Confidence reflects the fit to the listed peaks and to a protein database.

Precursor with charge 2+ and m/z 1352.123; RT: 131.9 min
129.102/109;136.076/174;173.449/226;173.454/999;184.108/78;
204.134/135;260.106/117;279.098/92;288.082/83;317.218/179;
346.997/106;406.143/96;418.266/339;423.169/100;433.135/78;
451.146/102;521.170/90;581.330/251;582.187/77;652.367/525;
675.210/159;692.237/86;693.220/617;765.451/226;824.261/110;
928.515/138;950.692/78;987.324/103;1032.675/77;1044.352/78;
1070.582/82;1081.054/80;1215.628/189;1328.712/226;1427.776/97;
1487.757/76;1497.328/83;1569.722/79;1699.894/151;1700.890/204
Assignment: QMYDGDMYGSGAVLSEAYIAYTIGK (confidence 99%)
Modifications: none
Molecular formula: C120H179N27O40S2
Backbone bonds with an ion: 13 of 24
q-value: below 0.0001
Taxon: Sulfurospirillum multivorans
Neutral mass: 2702.231 Da
Peak assignments: y(1)-H2O at 129.102; imm. Y at 136.076; y(2) at 204.134; b(2) at 260.106; internal YD at 279.098; internal DGD at 288.082; y(3) at 317.218; b(3)-NH3 at 406.143; y(4) at 418.266; b(3) at 423.169; internal YDGD at 451.146; b(4)-NH3 at 521.170; y(5) at 581.330; y(6) at 652.367; b(6)-H2O at 692.237; b(6)-NH3 at 693.220; y(7) at 765.451; b(7)-NH3 at 824.261; y(8) at 928.515; b(8)-NH3 at 987.324; b(9)-NH3 at 1044.352; y(11) at 1215.628; y(12) at 1328.712; y(13) at 1427.776; y(17) at 1699.894; y(17) iso1 at 1700.890

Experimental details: The study covers Sulfurospirillum multivorans and Sulfurospirillum cavolei NBRC 109482. Conditions of this sample: material: cells; extract: crude extract, short SDS gel cleanup. Proteolytic enzyme: trypsin. Which instrument and fragmentation? Orbitrap Fusion and HCD.